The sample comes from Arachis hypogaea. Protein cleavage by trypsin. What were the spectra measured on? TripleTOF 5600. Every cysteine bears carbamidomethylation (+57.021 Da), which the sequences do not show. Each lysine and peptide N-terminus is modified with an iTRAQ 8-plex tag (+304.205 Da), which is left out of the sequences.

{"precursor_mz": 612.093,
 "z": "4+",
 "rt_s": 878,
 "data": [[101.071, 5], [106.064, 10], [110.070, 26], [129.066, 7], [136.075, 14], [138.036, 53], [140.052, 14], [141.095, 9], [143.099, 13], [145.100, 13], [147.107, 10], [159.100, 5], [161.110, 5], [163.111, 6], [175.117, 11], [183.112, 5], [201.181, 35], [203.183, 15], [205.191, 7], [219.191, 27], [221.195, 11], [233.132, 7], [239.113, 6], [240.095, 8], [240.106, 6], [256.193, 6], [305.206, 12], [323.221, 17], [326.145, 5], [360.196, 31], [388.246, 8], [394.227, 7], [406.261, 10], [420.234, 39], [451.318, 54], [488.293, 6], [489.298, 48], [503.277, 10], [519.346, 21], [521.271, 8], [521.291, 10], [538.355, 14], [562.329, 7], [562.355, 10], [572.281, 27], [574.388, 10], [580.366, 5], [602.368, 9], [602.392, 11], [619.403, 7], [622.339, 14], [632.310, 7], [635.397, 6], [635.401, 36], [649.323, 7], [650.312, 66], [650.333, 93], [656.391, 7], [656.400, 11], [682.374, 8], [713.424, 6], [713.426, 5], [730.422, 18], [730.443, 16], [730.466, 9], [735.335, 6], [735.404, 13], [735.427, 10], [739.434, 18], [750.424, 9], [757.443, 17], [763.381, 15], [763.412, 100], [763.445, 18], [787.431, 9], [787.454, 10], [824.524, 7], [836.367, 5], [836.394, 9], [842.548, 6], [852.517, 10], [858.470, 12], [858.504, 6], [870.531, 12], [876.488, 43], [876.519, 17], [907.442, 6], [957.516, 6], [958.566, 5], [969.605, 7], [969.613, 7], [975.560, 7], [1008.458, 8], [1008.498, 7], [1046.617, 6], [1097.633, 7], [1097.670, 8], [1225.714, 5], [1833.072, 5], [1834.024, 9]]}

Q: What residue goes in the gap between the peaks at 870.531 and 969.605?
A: For a gap of 99.074, the match is valine (V), with residue mass 99.068.

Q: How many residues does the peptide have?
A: Residue count: 16.

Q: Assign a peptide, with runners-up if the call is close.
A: TLHTIVQQQENVDPSK, confident

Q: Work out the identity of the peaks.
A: [(451.318, "y1+"), (538.355, "y2+"), (635.401, "y3+"), (750.424, "y4+"), (406.261, "b1+"), (519.346, "b2+"), (656.400, "b3+"), (757.443, "b4+"), (870.531, "b5+"), (969.605, "b6+"), (1097.670, "b7+"), (1225.714, "b8+"), (739.434, "b4-H2O+"), (852.517, "b5-H2O+"), (101.071, "immonium Q"), (110.070, "immonium H")]

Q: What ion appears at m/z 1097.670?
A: The ion b7+ gives the peak at m/z 1097.670; it corresponds to the first 7 residues (TLHTIVQ), charge 1+.

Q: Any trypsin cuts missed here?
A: None.

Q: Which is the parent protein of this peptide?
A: NADPH--cytochrome P450 reductase (Ahy_A07g033371, A0A445C920), residues 788 to 803; number of other genes with the same peptide: 1.